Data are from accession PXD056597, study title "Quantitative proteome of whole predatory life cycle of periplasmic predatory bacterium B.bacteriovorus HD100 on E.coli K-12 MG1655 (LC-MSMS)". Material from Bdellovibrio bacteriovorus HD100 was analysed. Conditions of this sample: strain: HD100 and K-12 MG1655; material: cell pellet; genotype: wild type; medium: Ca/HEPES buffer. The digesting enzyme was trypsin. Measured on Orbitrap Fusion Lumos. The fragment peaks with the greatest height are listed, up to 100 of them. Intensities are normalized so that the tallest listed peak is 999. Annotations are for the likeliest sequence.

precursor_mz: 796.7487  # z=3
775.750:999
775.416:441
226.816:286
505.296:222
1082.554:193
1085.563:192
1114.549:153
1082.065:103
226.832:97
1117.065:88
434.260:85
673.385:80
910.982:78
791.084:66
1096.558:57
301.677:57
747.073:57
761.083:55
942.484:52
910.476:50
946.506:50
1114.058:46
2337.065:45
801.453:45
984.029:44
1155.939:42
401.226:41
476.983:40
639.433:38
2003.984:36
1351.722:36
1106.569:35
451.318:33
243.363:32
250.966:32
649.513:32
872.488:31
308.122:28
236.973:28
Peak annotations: y(15)++ = 942.484, b(1) = 434.260, b(2) = 505.296, b(4) = 673.385, b(5) = 801.453, b(6) = 872.488, y(6)-NH3 = 1096.558, y(10)-CH4SO = 1351.722, parent-CH4SO+++ = 775.416, parent-NH3+++ = 791.084, parent-CH4SO+++ isotope = 775.750
Possible sequences:
  (tmtpro)-EAPAQATSTGGEK(tmtpro)EM(ox)TR [probable, 90%]
PTMs: a TMTpro tag on the N-terminus, a TMTpro tag on K13 and oxidation on M15
Elemental formula: C86[13C]14H168N24[15N]4O36S
Bond coverage: 5 of 16
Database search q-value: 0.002
Protein: carbonic anhydrase (Bd1735, Q6MMA1)
Position in protein: 90-106
Order not fixed by the main ion series: P3-A4, T7-R17